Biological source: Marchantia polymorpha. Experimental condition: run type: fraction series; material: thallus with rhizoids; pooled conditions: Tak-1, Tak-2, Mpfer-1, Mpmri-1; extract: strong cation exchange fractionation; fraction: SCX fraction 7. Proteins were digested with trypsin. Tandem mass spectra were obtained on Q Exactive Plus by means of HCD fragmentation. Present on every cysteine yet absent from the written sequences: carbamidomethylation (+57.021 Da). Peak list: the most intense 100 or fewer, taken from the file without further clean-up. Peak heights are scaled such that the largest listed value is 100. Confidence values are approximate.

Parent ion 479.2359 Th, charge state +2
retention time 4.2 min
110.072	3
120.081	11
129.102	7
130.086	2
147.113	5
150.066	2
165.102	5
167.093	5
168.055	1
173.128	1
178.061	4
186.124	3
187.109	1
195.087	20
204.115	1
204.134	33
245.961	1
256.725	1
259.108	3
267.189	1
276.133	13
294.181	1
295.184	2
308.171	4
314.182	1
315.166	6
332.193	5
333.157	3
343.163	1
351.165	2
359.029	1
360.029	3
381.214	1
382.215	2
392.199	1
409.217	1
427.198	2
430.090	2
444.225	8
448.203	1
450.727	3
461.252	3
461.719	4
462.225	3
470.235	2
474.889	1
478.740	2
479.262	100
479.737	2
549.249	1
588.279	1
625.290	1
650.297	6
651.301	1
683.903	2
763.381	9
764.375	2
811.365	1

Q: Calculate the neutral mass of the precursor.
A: 956.457 Da, which is the difference m/z − 1.00728 multiplied by 2.

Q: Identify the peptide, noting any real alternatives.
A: GHLTTDEGK, 0.99

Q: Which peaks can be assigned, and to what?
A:
  147.113 y1
  204.134 y2
  448.203 y4
  549.249 y5
  650.297 y6
  763.381 y7
  450.727 y8^2
  195.087 b2
  308.171 b3
  409.217 b4
  625.290 b6
  129.102 y1-H2O
  130.086 y1-NH3
  186.124 y2-H2O
  187.109 y2-NH3
  315.166 y3-H2O
  167.093 a2
  110.072 Imm-H
  651.301 y6 M+1

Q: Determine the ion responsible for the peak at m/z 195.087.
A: The signal at m/z 195.087 corresponds to b2, namely the first 2 residues (GH), charge 1+.